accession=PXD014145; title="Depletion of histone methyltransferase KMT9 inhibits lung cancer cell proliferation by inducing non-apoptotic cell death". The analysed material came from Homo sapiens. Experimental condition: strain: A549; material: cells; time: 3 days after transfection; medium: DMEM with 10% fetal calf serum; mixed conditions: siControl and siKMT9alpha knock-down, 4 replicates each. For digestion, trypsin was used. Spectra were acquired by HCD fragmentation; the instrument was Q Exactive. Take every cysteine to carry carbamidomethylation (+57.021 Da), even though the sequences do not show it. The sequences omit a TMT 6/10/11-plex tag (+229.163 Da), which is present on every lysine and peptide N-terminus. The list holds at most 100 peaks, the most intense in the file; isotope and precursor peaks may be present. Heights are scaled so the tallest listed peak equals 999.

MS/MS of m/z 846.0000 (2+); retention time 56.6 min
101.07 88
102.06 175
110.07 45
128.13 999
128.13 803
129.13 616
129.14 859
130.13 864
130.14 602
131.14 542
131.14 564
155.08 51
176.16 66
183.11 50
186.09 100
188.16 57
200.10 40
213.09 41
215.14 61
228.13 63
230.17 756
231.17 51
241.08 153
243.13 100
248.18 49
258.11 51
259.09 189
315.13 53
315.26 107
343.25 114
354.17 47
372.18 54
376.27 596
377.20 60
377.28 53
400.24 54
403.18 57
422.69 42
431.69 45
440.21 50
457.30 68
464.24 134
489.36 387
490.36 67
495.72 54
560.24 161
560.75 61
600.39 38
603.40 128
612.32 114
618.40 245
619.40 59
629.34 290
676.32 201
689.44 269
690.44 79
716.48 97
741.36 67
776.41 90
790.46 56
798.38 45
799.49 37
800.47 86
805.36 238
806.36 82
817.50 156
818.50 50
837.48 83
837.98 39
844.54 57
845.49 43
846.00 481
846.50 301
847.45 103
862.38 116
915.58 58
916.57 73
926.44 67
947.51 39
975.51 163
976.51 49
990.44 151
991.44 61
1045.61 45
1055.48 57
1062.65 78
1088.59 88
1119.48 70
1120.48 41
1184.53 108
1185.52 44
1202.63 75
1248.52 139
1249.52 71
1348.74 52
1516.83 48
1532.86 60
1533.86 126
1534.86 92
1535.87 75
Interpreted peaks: 101.07 (imm Q) | 128.13 (tag reporter) | 128.13 (tag reporter) | 129.13 (tag reporter) | 129.14 (tag reporter) | 130.13 (tag reporter) | 130.14 (tag reporter) | 131.14 (tag reporter) | 131.14 (tag reporter) | 230.17 (cleaved tag) | 231.17 (cleaved tag M+1) | 315.26 (a1) | 343.25 (b1) | 376.27 (y1) | 377.28 (y1 M+1) | 457.30 (b2) | 489.36 (y2) | 490.36 (y2 M+1) | 603.40 (y3) | 612.32 (b4-NH3) | 629.34 (b4) | 716.48 (y4) | 776.41 (b5) | 837.48 (prec-NH3^2) | 837.98 (prec-NH3^2 M+1) | 846.00 (prec^2) | 846.50 (prec^2 M+1) | 915.58 (y6) | 947.51 (a7) | 975.51 (b7) | 976.51 (b7 M+1) | 1062.65 (y7) | 1088.59 (b8) | 1202.63 (b9) | 1348.74 (y10)
Putative peptide: LNGDFAQLNLK
How sure: very strong, 99%
Modifications: only the fixed ones | Formula: C71[13C]8H129N17[15N]2O21 | Monoisotopic mass: 1689.9820 Da | Precursor mass error: +2.1 ppm | Share of listed intensity explained: 65% | Backbone bonds with an ion: 8 of 10 | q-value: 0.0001 | Protein match: Cadherin-2 (CDH2, P19022) | Residues the ladder does not order: G3-D4, A6-Q7